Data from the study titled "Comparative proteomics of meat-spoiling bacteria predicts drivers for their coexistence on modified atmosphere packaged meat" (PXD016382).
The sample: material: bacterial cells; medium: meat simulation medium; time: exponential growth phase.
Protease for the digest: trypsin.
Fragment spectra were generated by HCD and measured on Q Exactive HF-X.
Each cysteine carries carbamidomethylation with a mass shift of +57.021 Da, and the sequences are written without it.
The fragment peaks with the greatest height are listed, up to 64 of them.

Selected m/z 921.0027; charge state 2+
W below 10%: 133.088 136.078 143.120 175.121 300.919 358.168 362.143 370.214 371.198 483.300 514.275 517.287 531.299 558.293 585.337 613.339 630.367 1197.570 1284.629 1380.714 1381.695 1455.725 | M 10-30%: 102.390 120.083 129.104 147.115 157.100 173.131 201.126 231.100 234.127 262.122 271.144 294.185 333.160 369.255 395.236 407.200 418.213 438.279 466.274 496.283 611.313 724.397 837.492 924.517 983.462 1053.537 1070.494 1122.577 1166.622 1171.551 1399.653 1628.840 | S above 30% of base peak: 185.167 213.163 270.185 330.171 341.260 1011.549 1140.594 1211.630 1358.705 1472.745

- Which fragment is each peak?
  imm(F) at 120.083 | y1-H2O at 129.104 | y1 at 147.115 | internal-VG at 157.100 | internal-SI-CO at 173.131 | a2 at 185.167 | internal-SI at 201.126 | b2 at 213.163 | internal-NF-CO at 234.127 | internal-NF at 262.122 | b3 at 270.185 | internal-GVN at 271.144 | y2 at 294.185 | internal-LDT at 330.171 | internal-NFA at 333.160 | a4 at 341.260 | b4 at 369.255 | internal-VGVN at 370.214 | y3 at 395.236 | internal-GVNF at 418.213 | b5-NH3 at 466.274 | b5 at 483.300 | y4 at 496.283 | y5 at 611.313 | b6-NH3 at 613.339 | b6 at 630.367 | y6 at 724.397 | y8 at 924.517 | y9 at 1011.549 | y10-H2O at 1122.577 | y10 at 1140.594 | y11 at 1211.630 | y12 at 1358.705 | y13-NH3 at 1455.725 | y13 at 1472.745 | y15 at 1628.840

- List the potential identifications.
  IVGVNFAESSILDTTFK
Confidence in the match: 0.99

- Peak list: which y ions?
  y1, y2, y3, y4, y5, y6, y8, y9, y10, y11, y12, y13 and y15.

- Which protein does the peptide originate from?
  Pentapeptide repeat-containing protein (MX635_06620, A0AAW8R8F8, Carnobacterium divergens), residues 99 to 115 (not unique: other genes encoding it, 1).

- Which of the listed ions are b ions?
  b2, b3, b4, b5 and b6.